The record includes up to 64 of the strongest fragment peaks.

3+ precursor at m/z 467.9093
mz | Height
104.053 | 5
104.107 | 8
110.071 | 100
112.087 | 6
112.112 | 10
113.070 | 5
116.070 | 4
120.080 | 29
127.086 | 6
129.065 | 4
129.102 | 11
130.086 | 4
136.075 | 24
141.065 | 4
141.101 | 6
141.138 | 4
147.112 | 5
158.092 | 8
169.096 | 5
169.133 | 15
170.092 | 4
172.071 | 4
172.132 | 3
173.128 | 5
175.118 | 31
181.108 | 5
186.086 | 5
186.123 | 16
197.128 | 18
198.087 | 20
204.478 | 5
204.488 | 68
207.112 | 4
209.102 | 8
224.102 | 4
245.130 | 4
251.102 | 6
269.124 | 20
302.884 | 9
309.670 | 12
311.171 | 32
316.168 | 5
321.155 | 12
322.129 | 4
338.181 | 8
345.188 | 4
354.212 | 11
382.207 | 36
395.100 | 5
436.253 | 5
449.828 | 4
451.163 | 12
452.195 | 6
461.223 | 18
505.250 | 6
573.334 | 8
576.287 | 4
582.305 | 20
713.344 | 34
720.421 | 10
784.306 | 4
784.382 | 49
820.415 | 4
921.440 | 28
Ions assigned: immonium M = 104.053, immonium H = 110.071, immonium R-NH3 = 112.087, a1 = 112.112, immonium Y = 136.075, y1-NH3 = 158.092, a2 = 169.133, GN internal = 172.071, y1 = 175.118, HA-CO internal = 181.108, NA internal = 186.086, b2 = 197.128, HA internal = 209.102, MI internal = 245.130, b6^2 = 309.670, b3 = 311.171, AMI internal = 316.168, y2-NH3 = 321.155, y2 = 338.181, b7^2 = 345.188, a4 = 354.212, b4 = 382.207, y3-NH3 = 452.195, y7^2 = 461.223, y4 = 582.305, y5 = 713.344, y6 = 784.382, b8 = 820.415, y7 = 921.440
Putative IDs:
* [+26.0157]-LGNAVHAMIMYR	90%
Calculated mass: 1400.7057 Da; From protein: Carnitine O-palmitoyltransferase 1, muscle isoform (Cpt1b, Q924X2); Order taken from the database: L1-G2, I9-M10

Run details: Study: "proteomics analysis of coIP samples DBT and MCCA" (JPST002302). Origin (species): Mus musculus. Recorded for this sample: treatment: anti-DBT antibody pull-down. The enzyme used for digestion was trypsin. Which instrument and fragmentation? Q Exactive and HCD.